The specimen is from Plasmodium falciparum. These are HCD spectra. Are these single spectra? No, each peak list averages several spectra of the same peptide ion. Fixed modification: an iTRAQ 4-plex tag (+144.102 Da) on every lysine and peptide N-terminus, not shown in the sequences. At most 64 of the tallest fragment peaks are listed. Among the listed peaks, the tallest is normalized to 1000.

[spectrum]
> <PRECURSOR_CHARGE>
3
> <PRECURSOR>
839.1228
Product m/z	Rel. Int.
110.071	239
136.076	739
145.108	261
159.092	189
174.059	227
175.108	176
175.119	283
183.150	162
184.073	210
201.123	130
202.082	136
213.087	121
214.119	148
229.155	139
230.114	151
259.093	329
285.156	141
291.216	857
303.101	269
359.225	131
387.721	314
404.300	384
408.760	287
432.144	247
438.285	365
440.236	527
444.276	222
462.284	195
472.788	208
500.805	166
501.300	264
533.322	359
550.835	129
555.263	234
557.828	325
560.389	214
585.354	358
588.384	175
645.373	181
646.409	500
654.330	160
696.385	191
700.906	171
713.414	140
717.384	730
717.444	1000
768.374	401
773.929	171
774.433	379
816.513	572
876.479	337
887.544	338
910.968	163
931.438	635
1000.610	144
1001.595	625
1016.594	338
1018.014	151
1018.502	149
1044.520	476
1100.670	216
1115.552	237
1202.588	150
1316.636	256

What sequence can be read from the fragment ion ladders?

With m/z 839.1228 and charge 3+, the precursor has a neutral mass of 2514.347 Da.

The y series is read from the C-terminus and starts from water plus a proton (19.018):
y1 175.119: +156.101 = R
y? 440.236: +265.117 = a gap (could be H + Q, in either order)
y? 555.263: +115.027 = D
y? 654.330: +99.067 = V
y? 768.374: +114.044 = N
y? 931.438: +163.064 = Y
y? 1044.520: +113.082 = L/I
y? 1115.552: +71.032 = A
y? 1202.588: +87.036 = S
y? 1316.636: +114.048 = N
Interval from the last y ion to the full peptide (MH+): 1198.72 = a stretch of undetermined residues

b ladder, starting at 1.007 for a proton, read from the N-terminus:
b? 462.284: +461.277 = a stretch of undetermined residues
b? 533.322: +71.038 = A
b? 646.409: +113.087 = L/I
b? 717.444: +71.035 = A
b? 816.513: +99.069 = V
b? 887.544: +71.031 = A
b? 1001.595: +114.051 = tentatively N, or G + G
b? 1100.670: +99.075 = V

b 1100.670 plus y 1316.636 differs from the neutral mass plus two protons by 99.06 = V

Partial sequence: <gap 461.277>ALAVA<gap 114.051>VVNSALYNVD<gap 265.117>R. L = Leu or Ile.

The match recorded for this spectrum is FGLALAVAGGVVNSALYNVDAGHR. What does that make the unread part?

Gap 461.277 -> (itraq4)-FGL (461.276)
Gap 114.051 -> GG (114.043)
Gap 265.117 -> AGH (265.117)
Peptide mass: 2514.346 Da (calculated).

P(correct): 0.99
What each peak is:
y(1) +R: 175.119
y(4) +AGH: 440.236
y(5) +D: 555.263
y(6) +V: 654.330
y(7) +N: 768.374
y(8) +Y: 931.438
y(9) +L: 1044.520
y(10) +A: 1115.552
y(11) +S: 1202.588
y(12) +N: 1316.636
b(3) +FGL: 462.284
b(4) +A: 533.322
b(5) +L: 646.409
b(6) +A: 717.444
b(7) +V: 816.513
b(8) +A: 887.544
b(10) +GG: 1001.595
b(11) +V: 1100.670
b(3)-H2O: 444.276
internal NS-H2O: 184.073
internal NS: 202.082
internal VN: 214.119
internal VAGG: 285.156
imm(H): 110.071
imm(Y): 136.076
cleaved tag: 145.108